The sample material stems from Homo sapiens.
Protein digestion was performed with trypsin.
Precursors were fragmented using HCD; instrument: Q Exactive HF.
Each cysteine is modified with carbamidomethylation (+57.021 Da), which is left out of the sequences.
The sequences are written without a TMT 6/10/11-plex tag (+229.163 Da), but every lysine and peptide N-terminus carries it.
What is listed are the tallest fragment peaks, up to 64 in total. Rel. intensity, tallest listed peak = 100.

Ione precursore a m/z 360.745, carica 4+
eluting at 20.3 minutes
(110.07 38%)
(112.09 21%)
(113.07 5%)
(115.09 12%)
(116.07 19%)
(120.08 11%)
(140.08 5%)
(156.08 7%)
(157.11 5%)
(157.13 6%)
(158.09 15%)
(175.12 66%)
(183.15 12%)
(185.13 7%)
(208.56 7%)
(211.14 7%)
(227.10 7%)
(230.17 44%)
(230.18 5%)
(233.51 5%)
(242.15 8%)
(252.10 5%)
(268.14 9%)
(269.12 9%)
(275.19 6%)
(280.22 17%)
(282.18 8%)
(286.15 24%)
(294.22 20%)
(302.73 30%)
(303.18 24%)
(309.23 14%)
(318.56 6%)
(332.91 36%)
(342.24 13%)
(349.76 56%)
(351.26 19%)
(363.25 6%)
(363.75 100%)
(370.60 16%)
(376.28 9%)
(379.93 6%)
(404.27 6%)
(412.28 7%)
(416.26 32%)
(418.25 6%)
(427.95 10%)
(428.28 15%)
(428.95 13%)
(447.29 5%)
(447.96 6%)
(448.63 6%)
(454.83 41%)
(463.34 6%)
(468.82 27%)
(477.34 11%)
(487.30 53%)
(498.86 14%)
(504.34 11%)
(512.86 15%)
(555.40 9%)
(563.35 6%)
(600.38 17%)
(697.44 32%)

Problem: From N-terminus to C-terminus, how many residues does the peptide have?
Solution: Residues: 8.

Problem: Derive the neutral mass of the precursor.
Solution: The value is 1438.951 Da, the product of (m/z − 1.00728) and 4.

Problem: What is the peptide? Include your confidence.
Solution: KRPLALQR
ID confidence: 0.99
Runners-up: none in contention

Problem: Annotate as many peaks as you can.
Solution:
ion	m/z
b2-NH3++	363.75
y1	175.12
y4	487.30
whole tag	230.17
y3	416.26
y6	697.44
b4-NH3++	468.82
y2	303.18
y2-NH3	286.15
imm. R-NH3	112.09
b1++	294.22
y5	600.38
y1-NH3	158.09
b5++	512.86
b5+++	342.24
int. PL-CO	183.15
b5-NH3++	504.34
b4++	477.34
int. PLA	282.18
int. LQ	242.15
int. PL	211.14
b3-NH3++	412.28
int. LA	185.13
b4+++	318.56
int. LA-CO	157.13
b6+++	379.93
y1-H2O	157.11